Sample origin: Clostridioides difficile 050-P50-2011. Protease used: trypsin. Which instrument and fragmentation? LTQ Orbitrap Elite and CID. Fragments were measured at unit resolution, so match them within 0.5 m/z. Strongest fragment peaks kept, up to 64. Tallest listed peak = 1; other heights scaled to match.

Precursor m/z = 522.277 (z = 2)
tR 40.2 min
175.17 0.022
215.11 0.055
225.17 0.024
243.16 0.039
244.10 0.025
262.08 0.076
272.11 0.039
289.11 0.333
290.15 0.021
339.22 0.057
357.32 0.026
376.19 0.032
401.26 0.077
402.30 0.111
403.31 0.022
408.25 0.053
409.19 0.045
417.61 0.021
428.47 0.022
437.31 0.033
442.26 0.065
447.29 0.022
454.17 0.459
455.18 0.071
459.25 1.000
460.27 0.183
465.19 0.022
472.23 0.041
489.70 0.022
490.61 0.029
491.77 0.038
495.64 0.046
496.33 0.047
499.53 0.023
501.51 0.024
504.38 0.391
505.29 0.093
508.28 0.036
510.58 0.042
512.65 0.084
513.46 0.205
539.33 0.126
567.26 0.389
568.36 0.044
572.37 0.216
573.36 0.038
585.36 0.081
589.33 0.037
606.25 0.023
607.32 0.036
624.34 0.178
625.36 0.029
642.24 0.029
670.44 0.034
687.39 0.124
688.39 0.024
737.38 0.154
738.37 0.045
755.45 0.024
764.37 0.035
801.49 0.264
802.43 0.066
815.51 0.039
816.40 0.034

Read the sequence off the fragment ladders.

The precursor m/z of 522.277 at charge 2+ translates to a neutral mass of 1042.539 Da.

y-ion series, C-terminus onward, starting at 19.018 (water plus a proton):
y1 175.17: +156.15 = R
y2 289.11: +113.94 = N
y3 402.30: +113.19 = L/I
y4 459.25: +56.95 = G
y5 572.37: +113.12 = L/I
y6 687.39: +115.02 = D
y7 801.49: +114.10 = N
Intact peptide (MH+) less the final y ion: 242.06 = a gap that could be E + L/I, or K/Q + N

With a proton (1.007) as the starting point, the b ladder from the N-terminus reads:
b2 243.16: +242.15 = a gap that could be E + L/I, or K/Q + N
b3 357.32: +114.16 = N
b4 472.23: +114.91 = D
b5 585.36: +113.13 = L/I
b6 642.24: +56.88 = G
b7 755.45: +113.21 = L/I
From: last b ion; to: whole peptide (MH+ - H2O); difference: 270.09 = a gap that could be N + R

From these steps alone: [242.15]NDLGLNR. Read L as L or I.

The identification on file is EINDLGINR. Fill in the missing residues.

242.15 = EI (calculated 242.127)
Its calculated mass is 1042.541 Da, and the precursor gives 1042.539.

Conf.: very high, 99%
Interpreted peaks: 175.17 -> y1, 215.11 -> a2, 225.17 -> b2-H2O, 243.16 -> b2, 272.11 -> y2-NH3, 289.11 -> y2, 339.22 -> b3-H2O, 357.32 -> b3, 402.30 -> y3, 403.31 -> y3 isotope, 442.26 -> y4-NH3, 454.17 -> b4-H2O, 459.25 -> y4, 460.27 -> y4 isotope, 472.23 -> b4, 513.46 -> precursor-H2O 2+, 567.26 -> b5-H2O, 572.37 -> y5, 573.36 -> y5 isotope, 585.36 -> b5, 624.34 -> b6-H2O, 642.24 -> b6, 687.39 -> y6, 688.39 -> y6 isotope, 737.38 -> b7-H2O, 755.45 -> b7, 801.49 -> y7, 802.43 -> y7 isotope